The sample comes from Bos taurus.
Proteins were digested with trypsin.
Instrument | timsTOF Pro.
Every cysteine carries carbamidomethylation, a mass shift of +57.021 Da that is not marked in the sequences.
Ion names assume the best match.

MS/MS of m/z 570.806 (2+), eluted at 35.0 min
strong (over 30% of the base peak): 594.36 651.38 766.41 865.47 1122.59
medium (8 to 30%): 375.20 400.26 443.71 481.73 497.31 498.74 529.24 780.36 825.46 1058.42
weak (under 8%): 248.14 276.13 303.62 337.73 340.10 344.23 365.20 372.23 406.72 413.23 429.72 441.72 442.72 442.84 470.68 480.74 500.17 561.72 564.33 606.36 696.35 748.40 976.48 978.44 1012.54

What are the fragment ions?
400.26 -> y4; 497.31 -> y5; 594.36 -> y6; 651.38 -> y7; 766.41 -> y8; 865.47 -> y9; 1012.54 -> y10; 276.13 -> b2; 375.20 -> b3; 748.40 -> y8-H2O; 529.24 -> b5-H2O; 780.36 -> b8-H2O; 976.48 -> b10-H2O; 248.14 -> a2

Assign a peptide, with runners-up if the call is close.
{"QFVDGPPGPVK": "high"}

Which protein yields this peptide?
Rac GTPase-activating protein 1 (RACGAP1, E1BJP2), residues 214 to 224.

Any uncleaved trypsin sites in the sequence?
Missed cleavages: none.

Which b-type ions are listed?
b2 and b3.